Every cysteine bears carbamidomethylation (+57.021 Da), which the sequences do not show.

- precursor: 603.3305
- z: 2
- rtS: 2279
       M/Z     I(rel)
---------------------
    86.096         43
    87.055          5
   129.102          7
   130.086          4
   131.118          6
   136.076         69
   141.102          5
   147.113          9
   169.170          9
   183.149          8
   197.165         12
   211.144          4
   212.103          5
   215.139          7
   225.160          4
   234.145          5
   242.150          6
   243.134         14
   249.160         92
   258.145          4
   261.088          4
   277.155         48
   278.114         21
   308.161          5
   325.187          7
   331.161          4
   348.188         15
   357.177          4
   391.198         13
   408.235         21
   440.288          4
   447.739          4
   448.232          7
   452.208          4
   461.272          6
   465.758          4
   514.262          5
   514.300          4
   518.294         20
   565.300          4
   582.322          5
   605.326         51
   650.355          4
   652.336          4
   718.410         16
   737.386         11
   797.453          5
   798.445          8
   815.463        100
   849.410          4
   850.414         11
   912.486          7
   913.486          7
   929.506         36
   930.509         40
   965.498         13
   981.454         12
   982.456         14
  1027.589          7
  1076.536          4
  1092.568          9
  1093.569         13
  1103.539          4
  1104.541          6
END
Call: IYNPLSGLNSK (prob. 99%)
PTMs: none; Molecular formula: C54H88N14O17; Theoretical neutral mass: 1204.6452 Da; Precursor error: +1.0 ppm; Backbone bonds with an ion: 10 of 10; Observed mass: 1204.646 Da; Residues whose order the peaks leave open: none
Ion assignments: y1 = 147.113; y2 = 234.145; y3 = 348.188; y4 = 461.272; y5 = 518.294; y6 = 605.326; y7 = 718.410; y8 = 815.463; y8^2 = 408.235; y9 = 929.506; y10 = 1092.568; b2 = 277.155; b3 = 391.198; y1-H2O = 129.102; y1-NH3 = 130.086; y3-NH3 = 331.161; y8-H2O = 797.453; y9-NH3 = 912.486; a2 = 249.160; internal PL-CO = 183.149; internal PL = 211.144; internal NP = 212.103; internal LSG = 258.145; internal YN = 278.114; internal NPL = 325.187; internal PLSGLN = 582.322; imm. L/I = 86.096; imm. N = 87.055; imm. Y = 136.076; y9-NH3 13C = 913.486; y9 13C = 930.509

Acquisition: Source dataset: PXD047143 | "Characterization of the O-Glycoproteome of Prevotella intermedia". Species of origin: Prevotella intermedia ATCC 25611 = DSM 20706. Recorded for this sample: strain: ATCC 25611. The proteins had been digested by trypsin. Instrument of acquisition: Orbitrap Fusion Lumos.